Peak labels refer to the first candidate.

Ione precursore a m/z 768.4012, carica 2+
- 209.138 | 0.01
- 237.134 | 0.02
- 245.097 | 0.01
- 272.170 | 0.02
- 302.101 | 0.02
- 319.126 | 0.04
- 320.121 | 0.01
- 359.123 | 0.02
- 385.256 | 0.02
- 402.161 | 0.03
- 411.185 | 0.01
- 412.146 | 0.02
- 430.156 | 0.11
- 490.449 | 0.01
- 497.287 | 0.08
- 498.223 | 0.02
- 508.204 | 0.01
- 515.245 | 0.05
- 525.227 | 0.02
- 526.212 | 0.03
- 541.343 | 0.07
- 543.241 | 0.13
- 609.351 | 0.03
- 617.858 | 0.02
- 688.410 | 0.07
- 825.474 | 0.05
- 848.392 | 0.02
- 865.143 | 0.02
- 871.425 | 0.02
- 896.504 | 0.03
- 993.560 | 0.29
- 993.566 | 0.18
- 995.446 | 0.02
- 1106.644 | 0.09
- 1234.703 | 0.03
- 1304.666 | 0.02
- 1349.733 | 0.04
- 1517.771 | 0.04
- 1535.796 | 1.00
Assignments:
272.170 → y2 +PR
385.256 → y3 +L
541.343 → y5 +GV
688.410 → y6 +F
825.474 → y7 +H
896.504 → y8 +A
993.560 → y9 +P
497.287 → y9++
1106.644 → y10 +L
1234.703 → y11 +Q
617.858 → y11++
1349.733 → y12 +D
302.101 → b3 +ADD
430.156 → b4 +Q
543.241 → b5 +L
848.392 → b8 +PAH
995.446 → b9 +F
498.223 → b9++
609.351 → y11-NH3++
412.146 → b4-H2O
525.227 → b5-H2O
526.212 → b5-NH3
402.161 → a4
515.245 → a5
1535.796 → precursor
Best candidate: ADDQLPAHFGVLPR
Probability: 0.99
Chemical formula: C69H106N20O20; Calculated monoisotopic mass: 1534.7892 Da; Mass error: -0.9 ppm; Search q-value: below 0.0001; From protein: Conserved hypothetical cytosolic protein (CCNA_01109, A0A0H3C8N6); Precursor neutral mass: 1534.788 Da; Order not fixed by the main ion series: A1-D2, G10-V11, P13-R14

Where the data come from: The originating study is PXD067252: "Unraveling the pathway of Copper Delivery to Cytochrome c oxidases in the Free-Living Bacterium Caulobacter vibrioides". The biological source of the sample is Caulobacter vibrioides NA1000. Recorded for this sample: strain: NA1000; material: whole cells. Cleaved with trypsin. Mass spectrometer used: timsTOF Pro.